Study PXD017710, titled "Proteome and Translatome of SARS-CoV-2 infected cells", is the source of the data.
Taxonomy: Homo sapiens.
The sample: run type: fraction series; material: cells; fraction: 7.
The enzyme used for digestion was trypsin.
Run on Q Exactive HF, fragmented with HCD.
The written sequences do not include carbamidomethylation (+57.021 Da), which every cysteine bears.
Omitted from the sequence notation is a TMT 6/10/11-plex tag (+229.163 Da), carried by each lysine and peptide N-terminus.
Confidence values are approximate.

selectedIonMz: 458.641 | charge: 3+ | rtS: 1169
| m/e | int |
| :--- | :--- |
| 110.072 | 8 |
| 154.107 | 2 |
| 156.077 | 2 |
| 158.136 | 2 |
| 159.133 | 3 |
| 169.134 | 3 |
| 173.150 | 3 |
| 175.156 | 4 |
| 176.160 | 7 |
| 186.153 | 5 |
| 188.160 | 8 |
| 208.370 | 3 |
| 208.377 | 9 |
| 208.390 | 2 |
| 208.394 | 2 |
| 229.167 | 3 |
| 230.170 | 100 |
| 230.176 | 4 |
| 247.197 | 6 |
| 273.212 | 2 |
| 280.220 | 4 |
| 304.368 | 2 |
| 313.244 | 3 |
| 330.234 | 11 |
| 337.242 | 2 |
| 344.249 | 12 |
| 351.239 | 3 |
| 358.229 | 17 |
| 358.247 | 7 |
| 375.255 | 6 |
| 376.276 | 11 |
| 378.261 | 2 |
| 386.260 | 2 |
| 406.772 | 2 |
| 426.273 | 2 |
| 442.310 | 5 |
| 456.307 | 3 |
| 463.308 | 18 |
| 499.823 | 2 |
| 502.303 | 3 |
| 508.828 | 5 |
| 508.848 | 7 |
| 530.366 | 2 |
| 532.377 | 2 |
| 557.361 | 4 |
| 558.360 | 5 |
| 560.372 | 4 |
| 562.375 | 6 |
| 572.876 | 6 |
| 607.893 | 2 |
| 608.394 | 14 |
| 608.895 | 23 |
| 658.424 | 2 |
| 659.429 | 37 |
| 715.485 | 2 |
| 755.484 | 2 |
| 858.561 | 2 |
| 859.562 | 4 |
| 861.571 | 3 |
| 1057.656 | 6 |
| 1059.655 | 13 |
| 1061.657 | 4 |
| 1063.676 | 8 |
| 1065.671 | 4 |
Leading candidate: GAKPSVK
ID confidence: moderate
Other possibilities: GAKPVSK (very low)
Two adjacent residues could be the other way round.
Peaks accounted for (best match): y1 (376.28) | y3 (562.38) | y4 (659.43) | y5 2+ (508.85) | b2 (358.23) | b3 (715.49) | b3 2+ (358.25) | b4 2+ (406.77) | b6 2+ (499.82) | a2 (330.23) | intact tag (230.17)